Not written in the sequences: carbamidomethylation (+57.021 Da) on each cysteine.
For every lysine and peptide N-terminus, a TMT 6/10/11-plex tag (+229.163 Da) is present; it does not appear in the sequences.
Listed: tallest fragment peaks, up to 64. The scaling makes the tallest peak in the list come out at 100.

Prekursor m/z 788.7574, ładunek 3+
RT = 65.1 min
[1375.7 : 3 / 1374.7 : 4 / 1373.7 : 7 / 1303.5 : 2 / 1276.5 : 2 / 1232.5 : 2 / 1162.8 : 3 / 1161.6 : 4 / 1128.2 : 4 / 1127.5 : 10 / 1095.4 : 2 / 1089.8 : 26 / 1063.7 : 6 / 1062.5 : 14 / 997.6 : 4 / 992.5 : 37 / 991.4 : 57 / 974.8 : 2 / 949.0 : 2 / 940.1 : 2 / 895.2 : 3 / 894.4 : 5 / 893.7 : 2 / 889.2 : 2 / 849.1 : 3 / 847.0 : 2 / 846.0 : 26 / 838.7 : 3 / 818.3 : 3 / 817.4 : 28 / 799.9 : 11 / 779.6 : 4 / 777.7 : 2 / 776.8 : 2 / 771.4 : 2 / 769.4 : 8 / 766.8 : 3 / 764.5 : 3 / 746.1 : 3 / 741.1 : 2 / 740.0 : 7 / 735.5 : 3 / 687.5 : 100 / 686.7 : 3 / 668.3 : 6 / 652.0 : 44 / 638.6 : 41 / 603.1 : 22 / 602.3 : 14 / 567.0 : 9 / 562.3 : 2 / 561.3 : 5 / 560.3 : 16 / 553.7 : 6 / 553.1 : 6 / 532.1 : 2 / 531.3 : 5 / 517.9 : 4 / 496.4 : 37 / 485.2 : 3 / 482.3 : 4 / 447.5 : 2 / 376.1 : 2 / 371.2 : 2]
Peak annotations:
b12^2 687.5
y9 991.4
b11^2 652.0
b12-H3PO4^2 638.6
y9 iso1 992.5
y9^2 496.4
b11-H3PO4^2 603.1
b10^2 602.3
y10 1062.5
b15-H3PO4^2 799.9
b9^2 567.0
b12 1373.7
y6 668.3
b10-H3PO4^2 553.7
y8 894.4
b8^2 531.3
y11 1161.6
b9-H3PO4^2 517.9
b2 485.2
y8 iso1 895.2
y11 iso1 1162.8
y3 371.2
y12 1232.5
Candidates, best first:
  VRPGS[Phospho]ALAAAVAPPEPAEPVR | confident
Chemical formula: C99[13C]4H172N28[15N]O32P
Calculated monoisotopic mass: 2363.2565 Da
Precursor error: -2.6 ppm
Protein: G protein-regulated inducer of neurite outgrowth 1 (GPRIN1, Q7Z2K8)
Protein positions: 891-911
Taxon: Homo sapiens
Measured neutral mass: 2363.250 Da
Residues the ladder does not order: V1-R2, P3-A8, P14-E15, P16-E18, P19-R21

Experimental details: Material from Homo sapiens was analysed. The study examines how short (3 h) amino acid withdrawal remodels the phosphoproteome of cytosolic and nuclear fractions of HEK293T cells. Fractionated samples from fed and starved cells were combined by TMT labelling, enriched for phosphopeptides and split into high-pH fractions. Experimental condition: strain: HEK293T; material: cells; extract: phosphopeptide enrichment (Fe-NTA); fraction: 6. Digestion of the proteins employed trypsin. MS/MS on Orbitrap Fusion Lumos, fragmentation by CID. Fragment tolerance: 0.5 m/z.